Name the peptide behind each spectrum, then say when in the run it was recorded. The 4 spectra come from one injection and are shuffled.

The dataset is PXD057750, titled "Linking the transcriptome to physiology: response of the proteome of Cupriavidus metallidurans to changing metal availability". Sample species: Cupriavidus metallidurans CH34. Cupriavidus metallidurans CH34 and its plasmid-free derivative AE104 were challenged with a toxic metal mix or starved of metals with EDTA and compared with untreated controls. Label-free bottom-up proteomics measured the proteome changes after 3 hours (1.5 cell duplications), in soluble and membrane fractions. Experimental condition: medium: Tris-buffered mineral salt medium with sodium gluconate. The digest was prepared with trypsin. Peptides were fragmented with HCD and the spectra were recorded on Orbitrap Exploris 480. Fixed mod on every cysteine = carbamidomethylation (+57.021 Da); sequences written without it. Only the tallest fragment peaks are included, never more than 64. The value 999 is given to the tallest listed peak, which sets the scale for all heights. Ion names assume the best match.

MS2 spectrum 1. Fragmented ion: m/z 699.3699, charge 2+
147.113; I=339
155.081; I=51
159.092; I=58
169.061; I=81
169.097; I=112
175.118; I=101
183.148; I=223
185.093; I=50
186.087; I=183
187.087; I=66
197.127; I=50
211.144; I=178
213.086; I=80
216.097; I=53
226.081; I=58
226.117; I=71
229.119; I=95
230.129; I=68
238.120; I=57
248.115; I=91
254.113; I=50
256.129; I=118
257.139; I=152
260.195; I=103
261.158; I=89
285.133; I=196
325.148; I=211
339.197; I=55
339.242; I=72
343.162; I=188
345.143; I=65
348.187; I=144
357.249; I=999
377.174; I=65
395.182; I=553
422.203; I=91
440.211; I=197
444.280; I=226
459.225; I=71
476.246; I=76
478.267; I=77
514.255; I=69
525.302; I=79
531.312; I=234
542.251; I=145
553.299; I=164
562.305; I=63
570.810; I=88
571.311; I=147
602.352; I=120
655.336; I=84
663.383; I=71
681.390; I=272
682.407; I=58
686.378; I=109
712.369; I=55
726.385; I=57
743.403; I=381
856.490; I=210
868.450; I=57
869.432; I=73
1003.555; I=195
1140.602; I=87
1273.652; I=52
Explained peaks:
* 147.113 = y1
* 159.092 = immonium W
* 230.129 = a2
* 261.158 = y2
* 348.187 = y3
* 377.174 = b3-18
* 395.182 = b3
* 459.225 = y4-17
* 476.246 = y4
* 514.255 = a4
* 542.251 = b4
* 562.305 = y10-17(2+)
* 570.810 = y10(2+)
* 655.336 = b5
* 686.378 = y6
* 726.385 = y7-17
* 743.403 = y7
* 856.490 = y8
* 1003.555 = y9
* 1140.602 = y10
First choice: AWHFIGPLQSNK [99%]
RT: 94.9 min

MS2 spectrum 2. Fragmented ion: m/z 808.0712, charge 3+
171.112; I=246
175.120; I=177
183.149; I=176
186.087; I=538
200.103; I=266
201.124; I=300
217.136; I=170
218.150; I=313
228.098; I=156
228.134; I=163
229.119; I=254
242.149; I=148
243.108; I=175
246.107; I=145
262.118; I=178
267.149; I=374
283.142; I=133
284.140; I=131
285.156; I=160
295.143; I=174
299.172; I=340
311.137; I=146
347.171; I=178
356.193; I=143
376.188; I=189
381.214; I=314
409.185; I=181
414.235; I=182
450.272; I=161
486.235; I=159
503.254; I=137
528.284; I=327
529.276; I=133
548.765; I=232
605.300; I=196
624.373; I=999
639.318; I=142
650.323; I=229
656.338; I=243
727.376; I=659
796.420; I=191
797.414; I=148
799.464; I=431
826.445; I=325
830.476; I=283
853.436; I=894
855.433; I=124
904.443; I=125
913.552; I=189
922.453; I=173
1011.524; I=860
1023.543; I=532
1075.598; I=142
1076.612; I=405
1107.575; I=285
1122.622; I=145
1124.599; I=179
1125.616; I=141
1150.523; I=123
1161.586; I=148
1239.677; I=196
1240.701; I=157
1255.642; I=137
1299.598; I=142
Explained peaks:
* 201.124 = y2-17
* 218.150 = y2
* 242.149 = internal AGL
* 243.108 = internal NAG
* 267.149 = a2
* 285.156 = internal GQV
* 295.143 = b2
* 299.172 = internal LGQ
* 347.171 = internal AQF
* 356.193 = internal NAGL
* 381.214 = y3
* 409.185 = b3
* 528.284 = y4
* 639.318 = y5-17
* 650.323 = b6
* 656.338 = y5
* 727.376 = y6
* 826.445 = y7
* 1011.524 = y9
* 1107.575 = y10-17
* 1124.599 = y10
* 1150.523 = b11-17
* 1255.642 = y11
First choice: FFNAGLFNQGAMLGQVAQFYAK [99%]
RT: 152.0 min

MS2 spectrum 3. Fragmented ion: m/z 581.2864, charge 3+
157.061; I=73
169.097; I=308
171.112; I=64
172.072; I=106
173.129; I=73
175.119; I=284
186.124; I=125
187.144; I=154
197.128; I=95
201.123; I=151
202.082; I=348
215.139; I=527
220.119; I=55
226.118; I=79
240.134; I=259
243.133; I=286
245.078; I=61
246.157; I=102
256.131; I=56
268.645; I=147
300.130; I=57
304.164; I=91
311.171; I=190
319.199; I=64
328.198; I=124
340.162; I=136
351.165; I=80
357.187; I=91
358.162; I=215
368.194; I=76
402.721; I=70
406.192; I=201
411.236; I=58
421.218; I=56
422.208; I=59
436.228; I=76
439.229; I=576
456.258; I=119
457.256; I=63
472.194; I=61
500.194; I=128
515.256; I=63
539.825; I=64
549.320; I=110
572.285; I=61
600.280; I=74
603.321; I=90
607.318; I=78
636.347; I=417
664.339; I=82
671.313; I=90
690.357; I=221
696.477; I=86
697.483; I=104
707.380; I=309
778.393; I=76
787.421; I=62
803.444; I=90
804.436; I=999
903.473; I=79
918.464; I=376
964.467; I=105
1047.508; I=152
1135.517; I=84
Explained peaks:
* 169.097 = b2
* 172.072 = internal GN
* 173.129 = internal SL-28
* 175.119 = y1
* 201.123 = internal SL
* 226.118 = internal QP
* 240.134 = b3
* 256.131 = internal PAS
* 311.171 = b4
* 340.162 = internal PAGN
* 368.194 = internal AAQP
* 402.721 = y7(2+)
* 411.236 = a5
* 421.218 = b5-18
* 422.208 = b5-17
* 436.228 = y3
* 439.229 = b5
* 500.194 = internal PAGNC
* 549.320 = y4
* 607.318 = b7
* 636.347 = y5
* 664.339 = b8
* 690.357 = y6-17
* 707.380 = y6
* 804.436 = y7
* 964.467 = y8
* 1135.517 = y10
First choice: PAAAQPAGNCPASLNFR [99%]
RT: 69.5 min

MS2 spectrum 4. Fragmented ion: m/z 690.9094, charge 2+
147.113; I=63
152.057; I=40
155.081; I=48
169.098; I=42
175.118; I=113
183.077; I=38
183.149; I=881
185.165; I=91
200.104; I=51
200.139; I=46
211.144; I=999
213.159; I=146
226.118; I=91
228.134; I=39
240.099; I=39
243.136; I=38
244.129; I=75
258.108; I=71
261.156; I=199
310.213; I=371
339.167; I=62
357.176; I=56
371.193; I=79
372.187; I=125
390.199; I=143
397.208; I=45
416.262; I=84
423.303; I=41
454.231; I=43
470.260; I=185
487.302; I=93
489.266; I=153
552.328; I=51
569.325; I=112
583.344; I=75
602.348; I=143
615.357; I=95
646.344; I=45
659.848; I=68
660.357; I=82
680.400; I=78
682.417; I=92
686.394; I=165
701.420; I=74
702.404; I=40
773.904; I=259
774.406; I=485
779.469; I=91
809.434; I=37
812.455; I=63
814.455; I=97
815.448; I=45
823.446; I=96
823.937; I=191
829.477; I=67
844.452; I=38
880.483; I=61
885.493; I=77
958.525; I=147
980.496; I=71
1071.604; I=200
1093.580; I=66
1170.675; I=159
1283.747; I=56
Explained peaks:
* 147.113 = y1
* 183.149 = a2
* 185.165 = internal LV-28
* 200.139 = internal QV-28
* 211.144 = b2
* 213.159 = internal LV
* 228.134 = internal QV
* 240.099 = internal EQ-18
* 243.136 = internal LE
* 244.129 = y2-17
* 258.108 = internal EQ
* 261.156 = y2
* 310.213 = b3
* 339.167 = internal EQV-18
* 357.176 = internal EQV
* 371.193 = internal LEQ
* 372.187 = y3-18
* 390.199 = y3
* 423.303 = b4
* 470.260 = internal VLEQ
* 489.266 = y4
* 602.348 = y5
* 680.400 = b6
* 701.420 = y6
* 779.469 = b7
* 812.455 = y7-17
* 829.477 = y7
* 958.525 = y8
* 1071.604 = y9
* 1170.675 = y10
* 1283.747 = y11
First choice: PLVLEQVLVENK [99%]
RT: 145.9 min